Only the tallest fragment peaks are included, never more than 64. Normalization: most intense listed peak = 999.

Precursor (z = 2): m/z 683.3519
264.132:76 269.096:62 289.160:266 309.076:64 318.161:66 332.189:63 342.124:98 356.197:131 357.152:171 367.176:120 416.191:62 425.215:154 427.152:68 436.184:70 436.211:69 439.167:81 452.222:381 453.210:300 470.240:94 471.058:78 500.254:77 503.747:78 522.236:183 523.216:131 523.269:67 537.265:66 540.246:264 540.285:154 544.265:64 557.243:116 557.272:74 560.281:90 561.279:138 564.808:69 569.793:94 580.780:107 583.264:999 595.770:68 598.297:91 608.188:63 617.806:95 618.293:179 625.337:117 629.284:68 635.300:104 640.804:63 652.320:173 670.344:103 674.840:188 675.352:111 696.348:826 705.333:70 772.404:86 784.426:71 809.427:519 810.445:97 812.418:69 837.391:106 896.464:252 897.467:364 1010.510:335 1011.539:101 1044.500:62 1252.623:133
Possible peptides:
1. IGGQNSILMYNR: high, 99%
Mods: none
Precursor error: +1.6 ppm
Intensity explained: 63%
Backbone bonds with an ion: 10 of 11
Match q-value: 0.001
From protein: CBM1 domain-containing protein (CHGG_10528, Q2GNC6)
Residues: 147-158
Organism: Chaetomium globosum
Measured neutral mass: 1364.689 Da
Annotated peaks:
- y(2), 289.160
- y(3), 452.222
- y(4), 583.264
- y(5), 696.348
- y(6), 809.427
- y(7), 896.464
- y(8), 1010.510
- y(9)(2+), 569.793
- y(10)(2+), 598.297
- y(11), 1252.623
- b(4), 356.197
- b(5), 470.240
- b(6), 557.272
- b(7), 670.344
- y(9)-17(2+), 561.279
- y(11)-18(2+), 617.806
- y(11)-17(2+), 618.293
- b(5)-17, 453.210
- b(6)-17, 540.246
- b(9)-17, 897.467
- precursor-17(2+), 674.840
- int. GGQN, 357.152
- int. LMYN, 522.236

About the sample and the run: The sample derives from Chaetomium globosum. Sample conditions: material: secretome; medium: Mandels medium with 10 g/L arabinoxylan; extract: streptavidin bead pull-down, tryptic digest. The digestion used trypsin. Tandem mass spectra were obtained on timsTOF HT.